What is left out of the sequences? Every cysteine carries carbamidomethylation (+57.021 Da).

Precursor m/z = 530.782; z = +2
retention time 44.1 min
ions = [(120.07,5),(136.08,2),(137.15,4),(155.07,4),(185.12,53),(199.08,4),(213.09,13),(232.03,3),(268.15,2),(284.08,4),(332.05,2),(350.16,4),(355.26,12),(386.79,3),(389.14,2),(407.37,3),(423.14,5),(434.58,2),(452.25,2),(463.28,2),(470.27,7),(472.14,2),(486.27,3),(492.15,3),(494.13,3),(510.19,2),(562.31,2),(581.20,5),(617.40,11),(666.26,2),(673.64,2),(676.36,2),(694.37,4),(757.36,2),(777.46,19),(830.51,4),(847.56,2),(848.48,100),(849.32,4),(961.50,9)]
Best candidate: VIACFDSLK[Label:13C(6)15N(2)] (prob. 0.99)
Calculated mass: 1059.5514 Da; Bond coverage: 8 of 8; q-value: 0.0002; Observed mass: 1059.549 Da; Residues the ladder does not order: none
Matched peaks: y1+ at 155.07; y2+ at 268.15; y3+ at 355.26; y4+ at 470.27; y5+ at 617.40; y6+ at 777.46; y7+ at 848.48; y8+ at 961.50; b2+ at 213.09; b3+ at 284.08; y1-H2O+ at 137.15; y4-H2O+ at 452.25; y7-H2O+ at 830.51; a2+ at 185.12; F immonium at 120.07; y7+ isotope at 849.32

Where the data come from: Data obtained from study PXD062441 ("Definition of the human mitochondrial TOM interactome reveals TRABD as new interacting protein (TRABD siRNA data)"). The analysed material came from Homo sapiens. Recorded for this sample: strain: HEK293 Flp-In T-REx; material: whole cell lysate; medium: SILAC DMEM high glucose with 10% dialyzed FBS; time: 72 h after siRNA transfection; silac mix: TRABD siRNA versus non-targeting siRNA. Proteins were digested with trypsin. Instrument: Orbitrap Ascend (fragmentation by HCD). The fragment scans are low resolution (about ±0.5 m/z).